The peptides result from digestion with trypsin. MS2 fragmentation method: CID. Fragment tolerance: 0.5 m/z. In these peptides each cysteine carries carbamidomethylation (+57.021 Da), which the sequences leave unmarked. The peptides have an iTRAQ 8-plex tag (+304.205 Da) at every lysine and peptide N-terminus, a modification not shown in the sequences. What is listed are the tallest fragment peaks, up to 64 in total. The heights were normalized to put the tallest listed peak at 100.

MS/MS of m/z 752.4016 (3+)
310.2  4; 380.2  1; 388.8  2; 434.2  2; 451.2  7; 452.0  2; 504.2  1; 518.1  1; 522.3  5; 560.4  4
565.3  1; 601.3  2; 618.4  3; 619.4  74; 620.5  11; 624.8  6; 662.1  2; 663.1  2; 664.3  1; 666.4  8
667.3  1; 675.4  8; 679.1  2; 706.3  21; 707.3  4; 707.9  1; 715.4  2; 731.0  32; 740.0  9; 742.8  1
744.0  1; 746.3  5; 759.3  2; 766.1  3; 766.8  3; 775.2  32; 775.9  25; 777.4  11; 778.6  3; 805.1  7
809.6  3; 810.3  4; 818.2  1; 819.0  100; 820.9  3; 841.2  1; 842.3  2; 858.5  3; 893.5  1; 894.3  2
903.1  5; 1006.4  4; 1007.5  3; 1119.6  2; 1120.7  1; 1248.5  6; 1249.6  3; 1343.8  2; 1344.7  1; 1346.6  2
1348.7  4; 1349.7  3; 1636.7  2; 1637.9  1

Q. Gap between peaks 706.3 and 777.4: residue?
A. Observed 71.1, residue mass 71.0, matched to alanine (A).

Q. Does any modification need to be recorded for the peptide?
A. No modifications to list.

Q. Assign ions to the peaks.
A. y3++ 310.2, y1 451.2, y1 iso1 452.0, y2 522.3, y3-H2O 601.3, y3 619.4, y3 iso1 620.5, b8++ 624.8, b9-H2O++ 666.4, b9++ 675.4, y4 706.3, y4 iso1 707.3, b10-H2O++ 731.0, b10++ 740.0, parent-H2O+++ 746.3, b11++ 775.2, y5 777.4, b12++ 819.0, b13-H2O++ 858.5, b14++ 903.1, b6 1006.4, b8 1248.5

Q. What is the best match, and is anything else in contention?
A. TEQDDILETEASPAK
Confidence: 0.99

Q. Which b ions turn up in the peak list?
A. b6, b8, b9, b10, b11, b12 and b14.

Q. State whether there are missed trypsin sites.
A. None present.